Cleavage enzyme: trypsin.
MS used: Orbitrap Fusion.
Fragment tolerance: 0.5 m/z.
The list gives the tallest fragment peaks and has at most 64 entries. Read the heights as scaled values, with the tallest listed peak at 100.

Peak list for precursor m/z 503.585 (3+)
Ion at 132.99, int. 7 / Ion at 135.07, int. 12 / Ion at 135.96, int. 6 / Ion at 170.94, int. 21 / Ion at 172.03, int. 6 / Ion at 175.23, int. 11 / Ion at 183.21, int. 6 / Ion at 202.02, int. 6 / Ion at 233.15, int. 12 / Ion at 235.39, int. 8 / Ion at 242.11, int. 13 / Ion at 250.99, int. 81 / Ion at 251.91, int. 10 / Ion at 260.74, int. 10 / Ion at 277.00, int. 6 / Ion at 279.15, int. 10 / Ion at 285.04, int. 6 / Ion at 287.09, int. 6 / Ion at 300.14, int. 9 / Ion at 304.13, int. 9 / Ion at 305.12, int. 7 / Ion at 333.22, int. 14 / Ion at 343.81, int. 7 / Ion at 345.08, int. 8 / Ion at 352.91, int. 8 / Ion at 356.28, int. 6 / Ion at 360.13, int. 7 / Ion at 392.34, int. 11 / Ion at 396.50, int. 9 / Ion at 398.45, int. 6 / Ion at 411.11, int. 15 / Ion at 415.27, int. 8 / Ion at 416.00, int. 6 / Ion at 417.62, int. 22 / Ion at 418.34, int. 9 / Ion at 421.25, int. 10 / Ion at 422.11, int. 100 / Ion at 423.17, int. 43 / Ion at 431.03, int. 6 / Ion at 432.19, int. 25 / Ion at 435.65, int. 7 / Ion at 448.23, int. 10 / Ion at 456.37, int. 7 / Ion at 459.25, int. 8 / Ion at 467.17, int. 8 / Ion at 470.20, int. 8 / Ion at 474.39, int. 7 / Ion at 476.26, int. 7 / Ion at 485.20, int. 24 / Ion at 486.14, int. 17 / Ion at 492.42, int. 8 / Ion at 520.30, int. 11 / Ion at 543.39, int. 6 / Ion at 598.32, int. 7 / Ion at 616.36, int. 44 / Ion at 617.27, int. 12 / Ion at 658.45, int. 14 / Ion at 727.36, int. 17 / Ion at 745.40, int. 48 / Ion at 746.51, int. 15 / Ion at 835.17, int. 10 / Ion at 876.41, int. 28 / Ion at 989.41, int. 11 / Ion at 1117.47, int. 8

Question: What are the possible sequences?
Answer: DYIGALMELAQER
Estimated confidence: 99%
Other possibilities: none found

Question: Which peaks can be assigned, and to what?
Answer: y1 (175.23), y2 (304.13), y3 (432.19), y5 (616.36), y6 (745.40), y7 (876.41), y8 (989.41), y10 (1117.47), b2 (279.15), b3 (392.34), b5 (520.30), b5(2+) (260.74), y2-NH3 (287.09), y3-NH3 (415.27), y4-H2O (485.20), y5-H2O (598.32), y6-H2O (727.36), a2 (250.99), a4 (421.25), y5 M+1 (617.27), y6 M+1 (746.51)